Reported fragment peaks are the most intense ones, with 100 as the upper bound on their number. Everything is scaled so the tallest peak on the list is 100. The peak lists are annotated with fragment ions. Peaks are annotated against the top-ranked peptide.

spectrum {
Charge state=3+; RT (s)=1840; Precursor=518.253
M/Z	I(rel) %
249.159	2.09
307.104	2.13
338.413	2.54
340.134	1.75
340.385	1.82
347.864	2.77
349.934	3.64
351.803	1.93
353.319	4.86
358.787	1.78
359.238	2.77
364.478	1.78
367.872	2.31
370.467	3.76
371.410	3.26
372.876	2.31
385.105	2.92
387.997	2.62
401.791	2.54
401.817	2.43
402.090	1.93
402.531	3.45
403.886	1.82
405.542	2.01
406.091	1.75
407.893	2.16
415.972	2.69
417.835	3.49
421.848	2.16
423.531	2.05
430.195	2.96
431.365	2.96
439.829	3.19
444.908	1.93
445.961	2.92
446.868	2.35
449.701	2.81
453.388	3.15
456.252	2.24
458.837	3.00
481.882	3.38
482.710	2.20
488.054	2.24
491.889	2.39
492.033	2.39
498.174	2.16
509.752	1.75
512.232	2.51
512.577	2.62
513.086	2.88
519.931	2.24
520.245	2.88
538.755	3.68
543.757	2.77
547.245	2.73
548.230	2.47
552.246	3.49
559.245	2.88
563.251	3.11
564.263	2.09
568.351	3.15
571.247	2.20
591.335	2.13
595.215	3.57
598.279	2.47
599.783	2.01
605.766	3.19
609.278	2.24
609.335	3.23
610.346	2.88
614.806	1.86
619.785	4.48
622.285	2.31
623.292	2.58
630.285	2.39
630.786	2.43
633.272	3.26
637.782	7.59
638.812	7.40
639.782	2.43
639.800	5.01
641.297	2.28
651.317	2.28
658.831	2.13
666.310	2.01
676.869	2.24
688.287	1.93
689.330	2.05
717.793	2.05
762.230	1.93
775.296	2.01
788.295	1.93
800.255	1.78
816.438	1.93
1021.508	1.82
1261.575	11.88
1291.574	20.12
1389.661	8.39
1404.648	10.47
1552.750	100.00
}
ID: no confident match
Measured neutral mass: 1551.737 Da

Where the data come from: The sample was sourced from Caulobacter vibrioides NA1000. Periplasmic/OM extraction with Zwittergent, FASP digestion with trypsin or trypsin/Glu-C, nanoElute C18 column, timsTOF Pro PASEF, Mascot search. The proteins had been digested by trypsin. Instrument used: timsTOF Pro.